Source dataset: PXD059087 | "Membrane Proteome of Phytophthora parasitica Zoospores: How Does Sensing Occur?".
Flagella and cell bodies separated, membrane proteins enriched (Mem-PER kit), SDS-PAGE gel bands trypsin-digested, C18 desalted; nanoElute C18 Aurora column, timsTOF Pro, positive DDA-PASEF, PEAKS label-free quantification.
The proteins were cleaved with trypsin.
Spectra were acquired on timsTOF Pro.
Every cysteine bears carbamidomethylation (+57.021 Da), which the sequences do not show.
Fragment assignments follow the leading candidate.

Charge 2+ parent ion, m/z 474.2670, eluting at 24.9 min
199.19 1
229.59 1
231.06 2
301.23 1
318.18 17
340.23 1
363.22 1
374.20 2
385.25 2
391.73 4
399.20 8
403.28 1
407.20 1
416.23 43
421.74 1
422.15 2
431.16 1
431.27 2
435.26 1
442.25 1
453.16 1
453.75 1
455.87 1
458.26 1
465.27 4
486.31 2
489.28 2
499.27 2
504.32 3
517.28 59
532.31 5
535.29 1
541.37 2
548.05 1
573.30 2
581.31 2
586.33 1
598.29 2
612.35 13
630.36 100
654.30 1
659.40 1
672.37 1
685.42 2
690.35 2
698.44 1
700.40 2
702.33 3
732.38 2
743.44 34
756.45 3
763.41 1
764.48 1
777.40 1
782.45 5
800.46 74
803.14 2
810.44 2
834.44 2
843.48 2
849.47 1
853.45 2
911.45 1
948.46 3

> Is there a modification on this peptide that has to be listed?
Negative.

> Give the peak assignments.
416.23 = y4 | 517.28 = y5 | 630.36 = y6 | 743.44 = y7 | 800.46 = y8 | 318.18 = b3 | 431.27 = b4 | 532.31 = b5 | 399.20 = y4-NH3 | 499.27 = y5-H2O | 612.35 = y6-H2O | 363.22 = y7-H2O++ | 782.45 = y8-H2O | 391.73 = y8-H2O++ | 504.32 = a5 | 465.27 = parent-H2O++ | 385.25 = int(GLLT)

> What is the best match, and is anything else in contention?
FGLLTPGSR
Estimated confidence: fairly confident
Could also be: none